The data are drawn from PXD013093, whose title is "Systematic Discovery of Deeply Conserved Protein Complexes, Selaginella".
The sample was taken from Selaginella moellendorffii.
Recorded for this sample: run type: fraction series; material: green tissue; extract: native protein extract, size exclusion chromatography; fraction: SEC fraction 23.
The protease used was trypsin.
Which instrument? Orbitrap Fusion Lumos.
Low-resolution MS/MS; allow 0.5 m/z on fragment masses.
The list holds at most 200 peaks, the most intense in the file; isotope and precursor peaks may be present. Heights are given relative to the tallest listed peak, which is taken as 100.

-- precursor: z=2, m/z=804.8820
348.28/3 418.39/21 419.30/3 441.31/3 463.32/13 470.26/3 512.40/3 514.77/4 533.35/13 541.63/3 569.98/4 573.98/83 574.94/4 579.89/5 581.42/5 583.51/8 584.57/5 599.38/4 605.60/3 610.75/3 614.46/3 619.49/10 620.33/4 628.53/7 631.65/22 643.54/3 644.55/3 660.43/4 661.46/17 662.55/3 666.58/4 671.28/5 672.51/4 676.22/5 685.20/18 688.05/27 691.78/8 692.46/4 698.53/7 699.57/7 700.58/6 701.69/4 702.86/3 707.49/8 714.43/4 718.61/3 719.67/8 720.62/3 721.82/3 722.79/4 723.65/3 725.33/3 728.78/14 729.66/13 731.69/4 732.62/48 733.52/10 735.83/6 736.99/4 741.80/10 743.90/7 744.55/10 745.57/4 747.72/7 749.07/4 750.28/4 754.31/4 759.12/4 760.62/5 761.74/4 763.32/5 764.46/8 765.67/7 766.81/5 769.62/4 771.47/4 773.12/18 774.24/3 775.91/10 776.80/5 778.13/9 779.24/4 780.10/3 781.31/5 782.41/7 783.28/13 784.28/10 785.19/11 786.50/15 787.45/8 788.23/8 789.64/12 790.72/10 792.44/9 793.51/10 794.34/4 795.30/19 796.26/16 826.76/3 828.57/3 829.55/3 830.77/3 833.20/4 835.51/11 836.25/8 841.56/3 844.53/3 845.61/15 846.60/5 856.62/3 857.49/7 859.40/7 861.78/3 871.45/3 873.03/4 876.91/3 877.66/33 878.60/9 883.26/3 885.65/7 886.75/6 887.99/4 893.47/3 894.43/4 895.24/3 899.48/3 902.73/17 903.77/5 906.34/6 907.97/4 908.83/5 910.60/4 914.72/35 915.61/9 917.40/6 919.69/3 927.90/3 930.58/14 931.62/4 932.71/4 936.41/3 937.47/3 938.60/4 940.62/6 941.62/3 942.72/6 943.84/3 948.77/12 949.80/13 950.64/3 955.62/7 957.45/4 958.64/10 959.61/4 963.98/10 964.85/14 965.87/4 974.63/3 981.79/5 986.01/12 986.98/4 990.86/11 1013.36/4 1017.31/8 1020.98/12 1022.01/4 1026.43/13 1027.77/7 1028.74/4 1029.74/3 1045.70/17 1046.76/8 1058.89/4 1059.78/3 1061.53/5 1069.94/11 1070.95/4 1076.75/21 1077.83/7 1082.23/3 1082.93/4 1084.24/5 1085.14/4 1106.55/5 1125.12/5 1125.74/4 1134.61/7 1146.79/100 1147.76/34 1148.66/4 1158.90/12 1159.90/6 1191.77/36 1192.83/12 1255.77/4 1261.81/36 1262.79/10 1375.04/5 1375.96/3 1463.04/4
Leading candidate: SFLDPM(+15.99)GLAQDPSSK
Assignment confidence: very strong
Chemical formula: C69H109N17O25S | Intensity explained: 39% | Precursor neutral mass: 1607.749 Da
Fragment assignments:
y4	418.39
y5	533.35
y6	661.46
y7	732.62
y8	845.61
y9	902.73
y11	1146.79
y11^2	573.98
y12	1261.81
y12^2	631.65
y13^2	688.05
b4	463.32
b6	707.49
b7	764.46
b8	877.66
b9	948.77
b10	1076.75
b11	1191.77
y6-18	643.54
y9-17	885.65
b9-18	930.58
y4 M+1	419.30
y6 M+1	662.55
y7 M+1	733.52
y8 M+1	846.60
b8 M+1	878.60
y9 M+1	903.77
b9-18 M+1	931.62
b10 M+1	1077.83
y11 M+1	1147.76
b11 M+1	1192.83
y12 M+1	1262.79